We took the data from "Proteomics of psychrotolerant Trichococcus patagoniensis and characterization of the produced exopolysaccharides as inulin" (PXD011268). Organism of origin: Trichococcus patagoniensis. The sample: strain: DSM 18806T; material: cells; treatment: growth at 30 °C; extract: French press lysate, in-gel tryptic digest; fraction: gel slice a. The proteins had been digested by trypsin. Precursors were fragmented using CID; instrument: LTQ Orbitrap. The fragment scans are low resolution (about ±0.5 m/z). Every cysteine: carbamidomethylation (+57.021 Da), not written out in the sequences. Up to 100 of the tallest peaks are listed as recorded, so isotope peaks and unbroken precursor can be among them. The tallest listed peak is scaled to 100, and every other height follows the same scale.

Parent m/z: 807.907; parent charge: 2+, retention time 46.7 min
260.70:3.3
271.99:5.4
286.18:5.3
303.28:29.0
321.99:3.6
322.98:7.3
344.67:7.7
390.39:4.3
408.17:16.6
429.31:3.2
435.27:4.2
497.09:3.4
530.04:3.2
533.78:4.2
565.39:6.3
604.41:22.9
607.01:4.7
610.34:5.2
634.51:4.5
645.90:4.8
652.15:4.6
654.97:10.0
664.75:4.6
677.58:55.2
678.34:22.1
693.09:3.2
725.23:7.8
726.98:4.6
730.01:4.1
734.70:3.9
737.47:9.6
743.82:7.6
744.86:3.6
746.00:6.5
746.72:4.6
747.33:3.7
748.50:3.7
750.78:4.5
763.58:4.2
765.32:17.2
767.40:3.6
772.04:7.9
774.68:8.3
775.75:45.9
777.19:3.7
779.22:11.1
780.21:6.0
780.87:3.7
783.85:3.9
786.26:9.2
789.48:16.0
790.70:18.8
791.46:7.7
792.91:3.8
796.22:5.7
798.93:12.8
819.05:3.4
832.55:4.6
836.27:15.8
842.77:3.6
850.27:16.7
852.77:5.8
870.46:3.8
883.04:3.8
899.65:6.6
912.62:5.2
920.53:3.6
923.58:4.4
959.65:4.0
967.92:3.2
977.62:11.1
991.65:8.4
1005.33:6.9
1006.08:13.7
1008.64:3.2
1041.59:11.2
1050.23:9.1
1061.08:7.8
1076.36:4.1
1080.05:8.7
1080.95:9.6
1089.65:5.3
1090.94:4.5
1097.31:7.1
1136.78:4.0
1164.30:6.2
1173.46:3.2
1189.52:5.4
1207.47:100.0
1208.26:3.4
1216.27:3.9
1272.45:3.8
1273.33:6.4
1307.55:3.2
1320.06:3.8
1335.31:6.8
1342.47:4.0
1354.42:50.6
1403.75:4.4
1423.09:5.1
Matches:
1. IM(+15.99)FPM(+15.99)IATLNEFR [firm, 99%]
Modifications: oxidation on M2 and oxidation on M5; Elemental formula: C73H115N17O20S2; Calculated mass: 1613.7946 Da; Share of listed intensity explained: 39%; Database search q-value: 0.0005; Protein's organism: Trichococcus patagoniensis
Annotated peaks: 321.99 is y2 | 408.17 is b3 | 604.41 is y10++ | 652.15 is b5 | 677.58 is y11++ | 747.33 is b6-H2O | 765.32 is b6 | 779.22 is y6 | 780.21 is y6 isotope | 798.93 is parent-H2O++ | 836.27 is b7 | 850.27 is y7 | 1050.23 is b9 | 1189.52 is y10-H2O | 1207.47 is y10 | 1354.42 is y11